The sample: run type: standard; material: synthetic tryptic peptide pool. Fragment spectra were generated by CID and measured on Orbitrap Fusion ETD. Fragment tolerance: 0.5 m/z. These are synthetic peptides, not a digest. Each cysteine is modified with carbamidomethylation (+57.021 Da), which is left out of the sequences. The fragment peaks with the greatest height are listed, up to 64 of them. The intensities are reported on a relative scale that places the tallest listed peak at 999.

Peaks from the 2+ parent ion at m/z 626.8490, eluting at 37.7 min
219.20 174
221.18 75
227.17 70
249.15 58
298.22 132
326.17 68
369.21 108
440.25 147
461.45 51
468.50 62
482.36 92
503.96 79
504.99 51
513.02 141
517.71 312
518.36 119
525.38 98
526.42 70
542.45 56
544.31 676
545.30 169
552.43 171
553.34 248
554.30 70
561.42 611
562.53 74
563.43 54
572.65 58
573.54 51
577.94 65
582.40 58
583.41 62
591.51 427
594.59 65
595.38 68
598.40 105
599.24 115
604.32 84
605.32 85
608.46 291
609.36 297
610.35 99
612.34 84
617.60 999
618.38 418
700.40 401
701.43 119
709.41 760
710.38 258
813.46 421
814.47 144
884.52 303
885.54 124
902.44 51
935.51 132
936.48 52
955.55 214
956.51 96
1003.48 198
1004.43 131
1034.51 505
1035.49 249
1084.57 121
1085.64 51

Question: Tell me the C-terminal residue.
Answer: L/I (leucine or isoleucine).

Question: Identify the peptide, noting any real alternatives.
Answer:
- APEAALRPEVSL, confident

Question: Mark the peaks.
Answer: 219.20 y2; 544.31 y5; 700.40 y6; 813.46 y7; 884.52 y8; 955.55 y9; 1084.57 y10; 591.51 y11++; 298.22 b3; 369.21 b4; 440.25 b5; 553.34 b6; 709.41 b7; 935.51 b9; 1034.51 b10; 517.71 b10++; 561.42 b11++; 582.40 y11-H2O++; 617.60 prec-H2O++; 545.30 y5 M+1; 554.30 b6 M+1; 701.43 y6 M+1; 710.38 b7 M+1; 814.47 y7 M+1; 885.54 y8 M+1; 936.48 b9 M+1; 956.51 y9 M+1; 1035.49 b10 M+1; 1085.64 y10 M+1

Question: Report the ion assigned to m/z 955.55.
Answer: m/z 955.55 = y9; the last 9 residues (AALRPEVSL), charge 1+.

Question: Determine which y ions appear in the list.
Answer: y2, y5, y6, y7, y8, y9, y10 and y11.

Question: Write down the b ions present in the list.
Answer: b3, b4, b5, b6, b7, b9, b10 and b11.

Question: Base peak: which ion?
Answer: The peak at m/z 617.60 belongs to prec-H2O++, i.e. the whole peptide after loss of water.